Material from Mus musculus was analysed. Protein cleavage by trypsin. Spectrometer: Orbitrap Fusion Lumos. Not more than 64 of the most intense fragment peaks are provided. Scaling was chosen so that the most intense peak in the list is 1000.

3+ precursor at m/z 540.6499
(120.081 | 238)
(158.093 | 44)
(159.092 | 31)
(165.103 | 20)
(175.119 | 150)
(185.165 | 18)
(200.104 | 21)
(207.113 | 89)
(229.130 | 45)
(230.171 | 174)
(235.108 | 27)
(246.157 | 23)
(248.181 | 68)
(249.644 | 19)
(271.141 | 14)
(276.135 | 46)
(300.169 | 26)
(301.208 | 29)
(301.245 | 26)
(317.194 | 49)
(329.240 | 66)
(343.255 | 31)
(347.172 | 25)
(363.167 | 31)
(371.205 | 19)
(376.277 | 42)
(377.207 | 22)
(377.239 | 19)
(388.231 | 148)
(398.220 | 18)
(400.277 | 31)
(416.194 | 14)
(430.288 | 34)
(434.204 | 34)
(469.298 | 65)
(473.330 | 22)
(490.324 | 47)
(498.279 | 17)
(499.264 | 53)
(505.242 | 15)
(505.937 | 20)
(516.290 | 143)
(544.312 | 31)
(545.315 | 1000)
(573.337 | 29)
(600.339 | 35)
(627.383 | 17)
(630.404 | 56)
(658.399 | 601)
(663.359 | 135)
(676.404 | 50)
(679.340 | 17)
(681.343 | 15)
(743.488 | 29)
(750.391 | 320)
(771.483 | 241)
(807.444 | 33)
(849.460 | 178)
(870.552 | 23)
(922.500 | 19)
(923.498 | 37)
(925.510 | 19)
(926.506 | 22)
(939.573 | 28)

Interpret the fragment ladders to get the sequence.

Neutral mass 1618.928 Da (precursor m/z 540.6499, 3+).

Take water plus a proton (19.018) as the start and read the y series from the C-terminus:
y1 175.119: +156.101 = R
y2 246.157: +71.038 = A
y3 317.194: +71.037 = A
y4 388.231: +71.037 = A
y5 516.290: +128.059 = Q
y6 663.359: +147.069 = F
y7 750.391: +87.032 = S
y8 849.460: +99.069 = V
Difference between MH+ and the last y ion: 770.48 = a gap of unknown composition

b series (read from the N-terminus; start 1.007, a proton):
b1 329.240: +328.233 = V with the terminal +229.16
b2 430.288: +101.048 = T
b3 545.315: +115.027 = D
b4 658.399: +113.084 = L/I
b5 771.483: +113.084 = L/I
b6 870.552: +99.069 = V

This spectrum was matched to (+229.16)-VTDIIVSFQAAAR, which has a computed mass of 1618.925 Da. The ladders do not distinguish L from I.

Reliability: high
What each peak is:
120.08 → imm F
158.09 → y1-NH3+
175.12 → y1+
200.10 → internal QA
207.11 → internal SF-CO
229.13 → y2-NH3+
230.17 → intact tag
235.11 → internal SF
246.16 → y2+
271.14 → internal QAA
276.14 → internal FQ
300.17 → y3-NH3+
301.25 → a1+
317.19 → y3+
329.24 → b1+
347.17 → internal FQA
363.17 → internal SFQ
371.21 → y4-NH3+
388.23 → y4+
430.29 → b2+
434.20 → internal SFQA
499.26 → y5-NH3+
516.29 → y5+
545.32 → b3+
630.40 → a4+
658.40 → b4+
663.36 → y6+
743.49 → a5+
750.39 → y7+
771.48 → b5+
849.46 → y8+
870.55 → b6+
939.57 → b7-H2O+